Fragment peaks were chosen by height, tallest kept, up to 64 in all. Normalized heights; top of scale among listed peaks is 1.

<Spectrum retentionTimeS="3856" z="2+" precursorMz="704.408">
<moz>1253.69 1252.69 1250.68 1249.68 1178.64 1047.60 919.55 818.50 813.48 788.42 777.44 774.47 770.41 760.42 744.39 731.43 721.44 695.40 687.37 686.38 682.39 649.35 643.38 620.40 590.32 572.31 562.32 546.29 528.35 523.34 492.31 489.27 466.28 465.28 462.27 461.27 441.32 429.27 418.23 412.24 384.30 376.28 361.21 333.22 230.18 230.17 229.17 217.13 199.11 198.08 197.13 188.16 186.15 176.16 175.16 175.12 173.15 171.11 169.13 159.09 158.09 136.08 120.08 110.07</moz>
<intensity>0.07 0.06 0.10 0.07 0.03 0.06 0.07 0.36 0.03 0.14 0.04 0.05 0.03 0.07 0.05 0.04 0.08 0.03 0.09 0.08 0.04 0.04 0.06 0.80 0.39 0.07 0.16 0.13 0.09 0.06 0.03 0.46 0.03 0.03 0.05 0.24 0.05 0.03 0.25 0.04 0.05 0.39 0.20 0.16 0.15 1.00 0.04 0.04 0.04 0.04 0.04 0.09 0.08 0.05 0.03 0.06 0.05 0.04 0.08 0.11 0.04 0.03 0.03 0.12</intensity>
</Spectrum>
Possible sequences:
#1 (tmt)-MGATPTPFK(tmt), 99%
Mods: a TMT 6/10/11-plex tag on the N-terminus and a TMT 6/10/11-plex tag on K9
Calculated mass: 1406.7998 Da
Cleavages seen: 8 of 8
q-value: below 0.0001
Protein's organism: Homo sapiens
Residues whose order the peaks leave open: none
Ion assignments: 230.17 tag ion; 620.40 y3; 489.27 b3; 376.28 y1; 590.32 b4; 818.50 y5; 418.23 b2; 461.27 a3; 361.21 b1; 333.22 a1; 562.32 a4; 788.42 b6; 687.37 b5; 721.44 y4; 760.42 a6; 572.31 b4-H2O; 919.55 y6; 523.34 y2; 1047.60 y8; 199.11 int. TP; 171.11 int. TP-CO; 120.08 imm(F); 770.41 b6-H2O; 695.40 prec-H2O(2+)

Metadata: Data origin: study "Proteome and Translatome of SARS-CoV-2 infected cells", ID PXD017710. The sample was sourced from Homo sapiens. Recorded for this sample: run type: fraction series; material: cells; fraction: 7. The protease used was trypsin. Fragmentation: HCD; instrument: Q Exactive HF.